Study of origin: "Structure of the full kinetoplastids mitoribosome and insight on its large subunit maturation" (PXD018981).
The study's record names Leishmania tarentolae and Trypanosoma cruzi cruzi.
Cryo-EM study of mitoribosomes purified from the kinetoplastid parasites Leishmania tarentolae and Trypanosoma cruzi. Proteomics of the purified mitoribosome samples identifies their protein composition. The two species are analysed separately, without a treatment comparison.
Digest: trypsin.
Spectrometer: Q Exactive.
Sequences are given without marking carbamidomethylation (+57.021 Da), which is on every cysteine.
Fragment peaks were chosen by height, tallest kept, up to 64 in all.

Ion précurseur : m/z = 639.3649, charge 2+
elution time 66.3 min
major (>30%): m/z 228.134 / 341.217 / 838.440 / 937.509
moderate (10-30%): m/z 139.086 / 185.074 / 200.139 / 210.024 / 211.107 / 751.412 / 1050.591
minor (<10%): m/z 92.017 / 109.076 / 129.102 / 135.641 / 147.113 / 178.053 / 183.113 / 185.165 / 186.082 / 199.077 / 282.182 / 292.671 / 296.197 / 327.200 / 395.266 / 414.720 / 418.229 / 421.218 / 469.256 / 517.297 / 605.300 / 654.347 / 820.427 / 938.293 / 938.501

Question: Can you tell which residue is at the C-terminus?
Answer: The residue is lysine (K).

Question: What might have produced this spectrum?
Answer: LNLVSPHVAAEK
Match probability: 99%

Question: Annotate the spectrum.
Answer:
mz,ion
228.134,b2
838.440,y8
341.217,b3
937.509,y9
751.412,y7
1050.591,y10
200.139,a2
211.107,b2-NH3
418.229,y4
421.218,int VSPH
605.300,int PHVAAE
517.297,y5
147.113,y1
820.427,y8-H2O
469.256,y9++
129.102,y1-H2O
327.200,int NLV

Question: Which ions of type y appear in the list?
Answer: y1, y4, y5, y7, y8, y9 and y10.